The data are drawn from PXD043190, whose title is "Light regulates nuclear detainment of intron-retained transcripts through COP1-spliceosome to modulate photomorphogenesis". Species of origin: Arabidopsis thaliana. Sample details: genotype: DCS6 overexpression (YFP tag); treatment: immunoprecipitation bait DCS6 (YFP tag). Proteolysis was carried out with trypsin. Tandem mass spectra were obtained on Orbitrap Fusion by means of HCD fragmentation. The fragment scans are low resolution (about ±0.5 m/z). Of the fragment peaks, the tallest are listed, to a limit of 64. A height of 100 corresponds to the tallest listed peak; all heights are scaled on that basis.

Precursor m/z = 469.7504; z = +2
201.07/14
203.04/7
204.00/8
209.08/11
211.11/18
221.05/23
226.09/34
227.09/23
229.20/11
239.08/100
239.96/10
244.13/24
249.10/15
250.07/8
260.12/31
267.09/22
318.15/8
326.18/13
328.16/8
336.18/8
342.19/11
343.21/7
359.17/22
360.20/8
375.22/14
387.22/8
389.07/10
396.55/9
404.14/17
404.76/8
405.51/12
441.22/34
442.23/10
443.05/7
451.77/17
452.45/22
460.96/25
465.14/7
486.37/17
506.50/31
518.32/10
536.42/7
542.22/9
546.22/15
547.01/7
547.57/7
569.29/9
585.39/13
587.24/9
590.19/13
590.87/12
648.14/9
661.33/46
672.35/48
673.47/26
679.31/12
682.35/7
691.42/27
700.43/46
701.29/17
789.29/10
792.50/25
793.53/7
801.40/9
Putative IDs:
#1 HTPEVDKL	50%
#2 HTPEVDKI	50%
Neutral mass: 937.486 Da
Ion assignments (top candidate): y2 260.12, y3 375.22, y6 700.43, y7 801.40, b2 239.08, b3 336.18, b4 465.14, b6 679.31, y6-18 682.35, b2-18 221.05, b3-18 318.15, b5-18 546.22, b6-18 661.33, b7-18 789.29, a2 211.11, p-18^2 460.96, y6+i 701.29